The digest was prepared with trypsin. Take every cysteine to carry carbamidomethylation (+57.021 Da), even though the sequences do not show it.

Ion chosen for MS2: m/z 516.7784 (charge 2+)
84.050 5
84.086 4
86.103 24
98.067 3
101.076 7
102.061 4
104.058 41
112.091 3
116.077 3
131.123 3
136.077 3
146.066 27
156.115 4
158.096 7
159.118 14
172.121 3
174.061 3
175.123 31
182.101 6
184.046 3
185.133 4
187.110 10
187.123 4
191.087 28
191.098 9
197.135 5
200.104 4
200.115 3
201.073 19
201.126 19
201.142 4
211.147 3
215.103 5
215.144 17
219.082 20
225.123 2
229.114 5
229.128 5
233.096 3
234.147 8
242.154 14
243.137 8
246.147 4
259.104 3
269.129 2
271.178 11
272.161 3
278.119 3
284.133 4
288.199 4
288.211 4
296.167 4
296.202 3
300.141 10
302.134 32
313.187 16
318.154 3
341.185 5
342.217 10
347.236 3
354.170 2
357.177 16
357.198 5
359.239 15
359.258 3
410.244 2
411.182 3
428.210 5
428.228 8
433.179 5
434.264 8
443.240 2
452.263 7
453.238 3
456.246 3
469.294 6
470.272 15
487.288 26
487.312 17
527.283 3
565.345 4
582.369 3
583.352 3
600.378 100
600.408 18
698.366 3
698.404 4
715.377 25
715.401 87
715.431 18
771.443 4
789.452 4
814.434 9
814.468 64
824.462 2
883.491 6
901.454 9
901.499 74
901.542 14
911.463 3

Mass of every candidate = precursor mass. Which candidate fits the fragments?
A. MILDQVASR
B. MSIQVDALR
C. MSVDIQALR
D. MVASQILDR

Best fit: C

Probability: 99%
Matched peaks: y5 (600.378) | y6 (715.401) | y8 (901.499) | y7 (814.468) | int(SVD) (302.134) | y1 (175.123) | a2 (191.087) | y4 (487.288) | b2 (219.082) | int(DI-28) (201.126) | b2-18 (201.073) | int(IQA) (313.187) | int(DIQ) (357.177) | y3 (359.239) | y4-17 (470.272) | y2-17 (271.178) | int(SV) (187.110) | b3-18 (300.141) | y3-17 (342.217) | y1-17 (158.096) | y8-18 (883.491) | int(DI) (229.114) | int(DIQA) (428.210) | b4 (433.179) | int(VD) (215.103) | int(QA) (200.104) | y2 (288.199) | y6-17 (698.366) | y5-17 (583.352) | b3 (318.154) | int(VDIQ) (456.246)